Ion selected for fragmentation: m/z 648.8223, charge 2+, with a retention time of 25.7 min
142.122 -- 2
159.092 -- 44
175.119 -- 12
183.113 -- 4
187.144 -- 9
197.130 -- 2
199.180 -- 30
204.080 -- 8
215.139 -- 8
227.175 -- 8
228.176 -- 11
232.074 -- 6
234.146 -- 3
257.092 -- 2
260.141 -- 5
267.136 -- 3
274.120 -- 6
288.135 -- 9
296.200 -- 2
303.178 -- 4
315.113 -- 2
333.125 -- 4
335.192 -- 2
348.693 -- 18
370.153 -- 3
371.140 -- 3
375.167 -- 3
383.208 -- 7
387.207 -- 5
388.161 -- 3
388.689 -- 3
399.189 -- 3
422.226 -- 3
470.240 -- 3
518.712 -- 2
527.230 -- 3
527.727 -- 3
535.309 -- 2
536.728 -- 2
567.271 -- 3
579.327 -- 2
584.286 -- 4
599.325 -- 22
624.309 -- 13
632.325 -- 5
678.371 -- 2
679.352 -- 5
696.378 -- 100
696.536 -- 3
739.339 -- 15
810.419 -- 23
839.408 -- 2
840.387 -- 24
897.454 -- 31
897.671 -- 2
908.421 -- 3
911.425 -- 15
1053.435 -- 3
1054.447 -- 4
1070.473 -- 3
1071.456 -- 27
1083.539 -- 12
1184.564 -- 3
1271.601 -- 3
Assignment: LIC(cam)ATNGQTYR [secure]
PTMs: carbamidomethylation on C3
Formula: C54H89N17O18S
Calculated monoisotopic mass: 1295.6292 Da
Precursor error: +0.6 ppm
From protein: Kazal-like domain-containing protein (LOC102149479, A0A9L0S0X5)
Peak assignments:
175.12	y1
199.18	a2
227.18	b2
387.21	b3
527.23	y9-NH3²⁺
527.73	y9-NH3²⁺ M+1
624.31	y5
839.41	y7
1053.44	y9-NH3
1070.47	y9
Further peaks fit a co-eluting peptide: ITWSNPPAQGAR (2+), giving b2 215.14, y3 303.18, y6 599.33, y7 696.38, y8 810.42, y9 897.45, y10 1083.54

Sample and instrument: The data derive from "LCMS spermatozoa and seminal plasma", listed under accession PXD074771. The sample is from Equus caballus. Ejaculates separated into seminal plasma and sperm pellet; proteins digested and analysed by Vanquish nanoLC with Orbitrap Exploris 240 in DDA mode; Sequest HT search against horse UniProt proteome, 1% FDR. Protein digestion was performed with trypsin. Note that fragmentation was by HCD.